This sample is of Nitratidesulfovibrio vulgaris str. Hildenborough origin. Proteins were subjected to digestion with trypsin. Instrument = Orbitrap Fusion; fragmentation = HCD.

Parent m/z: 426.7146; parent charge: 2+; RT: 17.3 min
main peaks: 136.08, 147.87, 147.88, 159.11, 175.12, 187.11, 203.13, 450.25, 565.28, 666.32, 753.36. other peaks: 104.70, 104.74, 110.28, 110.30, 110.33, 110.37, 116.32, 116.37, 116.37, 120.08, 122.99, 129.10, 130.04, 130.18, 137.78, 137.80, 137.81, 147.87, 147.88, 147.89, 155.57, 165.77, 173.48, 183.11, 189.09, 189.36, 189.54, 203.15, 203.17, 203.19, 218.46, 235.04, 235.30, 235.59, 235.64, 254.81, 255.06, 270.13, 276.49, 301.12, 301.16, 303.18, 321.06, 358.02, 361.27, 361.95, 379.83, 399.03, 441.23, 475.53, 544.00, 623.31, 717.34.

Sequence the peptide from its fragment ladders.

Precursor m/z 426.7146, charge 2+, neutral mass 851.415 Da.

y-ion series, C-terminus onward, starting at 19.018 (water plus a proton):
y1 175.12: +156.10 = R
y2 303.18: +128.06 = Q
y3 450.25: +147.07 = F
y4 565.28: +115.03 = D
y5 666.32: +101.04 = T
y6 753.36: +87.04 = S
Subtracting the last y ion from MH+: 99.06 = V

Matched to VSTDFQR, 851.414 Da calc.

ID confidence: confident, 99%
Assigned peaks: y1 +R at 175.12, y2 +Q at 303.18, y3 +F at 450.25, y4 +D at 565.28, y5 +T at 666.32, y6 +S at 753.36, b2 +VS at 187.11, a2 at 159.11, int ST at 189.09, imm F at 120.08